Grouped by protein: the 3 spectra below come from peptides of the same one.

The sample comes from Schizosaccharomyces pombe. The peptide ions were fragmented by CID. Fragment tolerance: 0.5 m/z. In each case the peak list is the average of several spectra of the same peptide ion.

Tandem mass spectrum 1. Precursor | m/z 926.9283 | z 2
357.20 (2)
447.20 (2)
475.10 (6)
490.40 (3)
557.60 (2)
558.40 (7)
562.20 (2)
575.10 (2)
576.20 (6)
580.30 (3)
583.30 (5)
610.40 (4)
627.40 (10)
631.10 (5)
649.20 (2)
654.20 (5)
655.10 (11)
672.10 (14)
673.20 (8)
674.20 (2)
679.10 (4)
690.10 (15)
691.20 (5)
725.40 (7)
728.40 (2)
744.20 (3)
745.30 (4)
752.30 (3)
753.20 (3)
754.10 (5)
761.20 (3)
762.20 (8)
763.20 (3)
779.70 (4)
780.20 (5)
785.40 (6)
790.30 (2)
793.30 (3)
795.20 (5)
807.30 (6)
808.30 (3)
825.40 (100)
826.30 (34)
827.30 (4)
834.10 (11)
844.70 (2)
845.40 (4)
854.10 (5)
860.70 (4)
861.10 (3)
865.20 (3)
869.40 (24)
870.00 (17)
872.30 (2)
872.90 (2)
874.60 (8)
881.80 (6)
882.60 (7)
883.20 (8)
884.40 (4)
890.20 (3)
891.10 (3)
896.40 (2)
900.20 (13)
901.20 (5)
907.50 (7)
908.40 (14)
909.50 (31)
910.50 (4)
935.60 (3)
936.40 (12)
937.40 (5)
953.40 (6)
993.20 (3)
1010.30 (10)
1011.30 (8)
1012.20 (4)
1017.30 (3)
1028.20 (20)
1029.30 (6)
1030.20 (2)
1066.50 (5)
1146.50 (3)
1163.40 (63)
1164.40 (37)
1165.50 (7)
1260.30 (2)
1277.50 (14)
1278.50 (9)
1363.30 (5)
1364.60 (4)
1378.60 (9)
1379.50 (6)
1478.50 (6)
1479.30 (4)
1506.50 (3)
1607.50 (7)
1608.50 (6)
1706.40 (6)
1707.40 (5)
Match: DAC[+57.0215]GATNPIQPTHDEVK
How sure: 99%
Assignments:
627.40 y5
728.40 y6
825.40 y7
953.40 y8
1066.50 y9
1163.40 y10
1277.50 y11
1378.60 y12
1506.50 y14
834.10 y15(2+)
869.40 y16(2+)
475.10 b5
576.20 b6
690.10 b7
900.20 b9
1028.20 b10
1478.50 b14
1607.50 b15
807.30 y7-18
936.40 y8-17
1146.50 y10-17
672.10 b7-18
883.20 b9-17
1010.30 b10-18
691.20 b7+i
826.30 y7+i
901.20 b9+i
937.40 y8-17+i
1029.30 b10+i
1164.40 y10+i
1278.50 y11+i
1379.50 y12+i
1479.30 b14+i
1608.50 b15+i

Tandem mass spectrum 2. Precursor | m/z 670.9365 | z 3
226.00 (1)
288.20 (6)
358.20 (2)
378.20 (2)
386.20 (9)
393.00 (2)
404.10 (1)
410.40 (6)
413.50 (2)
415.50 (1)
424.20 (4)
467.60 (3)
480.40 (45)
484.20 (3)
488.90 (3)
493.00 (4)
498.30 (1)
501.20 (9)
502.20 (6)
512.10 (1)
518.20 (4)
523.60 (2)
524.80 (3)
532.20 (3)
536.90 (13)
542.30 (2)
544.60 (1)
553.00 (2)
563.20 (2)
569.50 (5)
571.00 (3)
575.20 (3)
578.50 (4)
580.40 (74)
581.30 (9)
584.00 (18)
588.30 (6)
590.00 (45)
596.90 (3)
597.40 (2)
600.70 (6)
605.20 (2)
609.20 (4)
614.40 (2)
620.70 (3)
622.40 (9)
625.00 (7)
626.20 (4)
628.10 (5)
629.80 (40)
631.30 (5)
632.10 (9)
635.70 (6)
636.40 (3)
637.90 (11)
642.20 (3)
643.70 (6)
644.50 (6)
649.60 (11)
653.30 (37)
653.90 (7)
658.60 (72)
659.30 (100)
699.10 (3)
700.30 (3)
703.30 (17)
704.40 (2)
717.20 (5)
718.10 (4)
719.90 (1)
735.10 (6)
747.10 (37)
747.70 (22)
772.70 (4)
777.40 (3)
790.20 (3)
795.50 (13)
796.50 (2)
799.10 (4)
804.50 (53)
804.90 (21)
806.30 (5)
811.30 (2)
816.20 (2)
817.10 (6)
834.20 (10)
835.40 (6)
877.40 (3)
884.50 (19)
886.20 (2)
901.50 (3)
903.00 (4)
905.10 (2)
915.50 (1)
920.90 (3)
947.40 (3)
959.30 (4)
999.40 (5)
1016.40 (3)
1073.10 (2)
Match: ENC[+57.0215]DSM[+15.9949]VSIGGGSAHDC[+57.0215]AK
How sure: 99%
Assignments:
959.30 y10
480.40 y10(2+)
580.40 y12(2+)
629.80 y13(2+)
703.30 y14(2+)
747.10 y15(2+)
804.50 y16(2+)
884.50 y17(2+)
590.00 y17(3+)
584.00 b11(2+)
795.50 y16-18(2+)
386.20 b3-18
501.20 b4-18
834.20 b7-18
536.90 y11(2+) or y16(3+)

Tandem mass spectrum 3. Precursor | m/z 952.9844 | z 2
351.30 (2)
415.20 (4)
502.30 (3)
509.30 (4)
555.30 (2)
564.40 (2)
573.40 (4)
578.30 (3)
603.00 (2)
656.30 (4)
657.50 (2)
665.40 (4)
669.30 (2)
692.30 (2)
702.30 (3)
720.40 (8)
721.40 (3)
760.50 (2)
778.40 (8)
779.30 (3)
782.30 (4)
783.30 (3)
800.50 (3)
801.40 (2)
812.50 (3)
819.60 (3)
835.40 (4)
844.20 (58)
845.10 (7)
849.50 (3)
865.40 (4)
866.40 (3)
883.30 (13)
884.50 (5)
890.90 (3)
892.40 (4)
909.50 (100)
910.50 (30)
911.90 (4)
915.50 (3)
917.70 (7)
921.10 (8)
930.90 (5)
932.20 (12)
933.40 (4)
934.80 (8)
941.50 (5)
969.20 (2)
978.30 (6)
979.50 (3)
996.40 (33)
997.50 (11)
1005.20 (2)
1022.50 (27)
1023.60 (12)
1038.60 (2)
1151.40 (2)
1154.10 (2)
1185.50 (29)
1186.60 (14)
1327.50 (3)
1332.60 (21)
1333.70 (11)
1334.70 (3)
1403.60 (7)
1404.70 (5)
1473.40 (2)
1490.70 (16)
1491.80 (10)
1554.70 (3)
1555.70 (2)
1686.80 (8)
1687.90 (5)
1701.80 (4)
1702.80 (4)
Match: AM[+15.9949]PVSAFYIPSFNLFGK
How sure: 99%
Assignments:
578.30 y5
812.50 y7
909.50 y8
1022.50 y9
1185.50 y10
1332.60 y11
1403.60 y12
1490.70 y13
1686.80 y15
844.20 y15(2+)
415.20 b4
502.30 b5
720.40 b7
883.30 b8
996.40 b9
1327.50 b12
1554.70 b14
1701.80 b15
892.40 y8-17
555.30 b6-18
865.40 b8-18
978.30 b9-18
692.30 a7
721.40 b7+i
910.50 y8+i
997.50 b9+i
1023.60 y9+i
1186.60 y10+i
1333.70 y11+i
1404.70 y12+i
1491.80 y13+i
1555.70 b14+i
1687.90 y15+i
1702.80 b15+i

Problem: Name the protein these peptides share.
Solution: Alcohol dehydrogenase 4 (adh4, Q09669).

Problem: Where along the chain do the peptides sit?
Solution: AMPVSAFYIPSFNLFGK (43-59), ENCDSMVSIGGGSAHDCAK (130-148), DACGATNPIQPTHDEVK (399-415).

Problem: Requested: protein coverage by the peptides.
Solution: A total of 53 of 422 residues (13%).